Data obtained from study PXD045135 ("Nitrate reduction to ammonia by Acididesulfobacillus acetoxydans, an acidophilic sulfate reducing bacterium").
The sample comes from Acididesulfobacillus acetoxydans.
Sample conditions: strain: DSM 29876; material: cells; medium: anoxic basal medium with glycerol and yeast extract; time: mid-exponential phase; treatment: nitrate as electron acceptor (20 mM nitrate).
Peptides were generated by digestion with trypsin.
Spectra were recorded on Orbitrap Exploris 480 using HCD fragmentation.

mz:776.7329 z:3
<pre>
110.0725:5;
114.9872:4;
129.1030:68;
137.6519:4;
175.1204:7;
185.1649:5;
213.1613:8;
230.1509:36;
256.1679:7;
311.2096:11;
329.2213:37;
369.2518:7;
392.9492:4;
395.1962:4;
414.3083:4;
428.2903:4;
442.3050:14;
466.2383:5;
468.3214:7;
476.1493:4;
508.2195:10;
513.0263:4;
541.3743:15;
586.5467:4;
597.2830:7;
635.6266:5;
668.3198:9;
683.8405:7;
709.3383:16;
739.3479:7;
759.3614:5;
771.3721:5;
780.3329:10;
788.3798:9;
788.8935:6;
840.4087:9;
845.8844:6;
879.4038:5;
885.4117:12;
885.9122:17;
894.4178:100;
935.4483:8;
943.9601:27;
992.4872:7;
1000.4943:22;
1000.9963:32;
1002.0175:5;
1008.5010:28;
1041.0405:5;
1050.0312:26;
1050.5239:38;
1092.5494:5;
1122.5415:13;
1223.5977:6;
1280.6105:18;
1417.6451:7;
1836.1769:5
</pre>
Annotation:
y18++: 894.4178
y21++ iso1: 1050.5239
b3: 329.2213
b2: 230.1509
y20++ iso1: 1000.9963
y10: 1008.5010
y19++: 943.9601
y21++: 1050.0312
y20++: 1000.4943
y13: 1280.6105
y18-NH3++: 885.9122
y14++: 709.3383
b5: 541.3743
b4: 442.3050
y11: 1122.5415
y18-H2O++: 885.4117
b3-H2O: 311.2096
PDSAH internal: 508.2195
y16++: 788.3798
y8: 840.4087
y6: 668.3198
y19-NH3++: 935.4483
VI internal: 213.1613
y14: 1417.6451
y7: 739.3479
y1: 175.1204
y5: 597.2830
y17++: 845.8844
y12: 1223.5977
y4: 466.2383
y21-H2O++: 1041.0405
imm. H: 110.0725
VI-CO internal: 185.1649
a4: 414.3083
Matches:
- TKVIVPDSAHGTNPATAAMAGYR, 99%
Modifications: none; Error: +3.3 ppm; Share of listed intensity explained: 75%; Protein: Probable glycine dehydrogenase (decarboxylating) subunit 2 (gcvPB, A0A8S0X104); Location: 163-185; Protein's organism: Acididesulfobacillus acetoxydans; Neutral mass: 2327.177 Da; Residues the ladder does not order: T1-K2, S8-A9, P14-A15, A20-Y22